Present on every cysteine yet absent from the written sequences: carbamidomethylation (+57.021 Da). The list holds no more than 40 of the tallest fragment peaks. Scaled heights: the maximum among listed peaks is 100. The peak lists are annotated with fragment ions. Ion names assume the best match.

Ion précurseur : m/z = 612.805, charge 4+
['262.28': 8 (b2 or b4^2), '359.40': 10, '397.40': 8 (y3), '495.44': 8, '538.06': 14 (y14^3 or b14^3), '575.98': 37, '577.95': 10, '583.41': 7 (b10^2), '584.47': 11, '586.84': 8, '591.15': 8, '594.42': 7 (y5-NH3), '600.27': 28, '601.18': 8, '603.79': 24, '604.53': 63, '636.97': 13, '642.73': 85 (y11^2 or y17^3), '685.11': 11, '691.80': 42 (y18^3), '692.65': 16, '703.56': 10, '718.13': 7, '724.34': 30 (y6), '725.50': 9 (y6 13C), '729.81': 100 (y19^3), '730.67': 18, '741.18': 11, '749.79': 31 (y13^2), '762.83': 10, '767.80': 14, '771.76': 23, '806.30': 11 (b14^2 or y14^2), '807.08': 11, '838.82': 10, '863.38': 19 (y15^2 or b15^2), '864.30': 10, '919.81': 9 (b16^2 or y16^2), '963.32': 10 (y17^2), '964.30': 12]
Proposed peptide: FNNFSLNLNTN(+0.98)HGHILVDYSK
Assignment confidence: 55%
Also possible: FNNFSLNLN(+0.98)TNHGHILVDYSK (confidence 30%); FNNFSLN(+0.98)LNTNHGHILVDYSK (confidence 5%)
The fragments leave the site open.
Precursor neutral mass: 2447.191 Da

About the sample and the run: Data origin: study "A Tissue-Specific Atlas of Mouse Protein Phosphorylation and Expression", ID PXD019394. Sample from Mus musculus. Sample conditions: run type: fraction series; material: brain; extract: whole proteome, in-gel tryptic digest; fraction: 7. Proteolysis: trypsin. Fragmentation by CID; spectra measured on LTQ Orbitrap. Expect fragment mass errors of up to 0.5 m/z.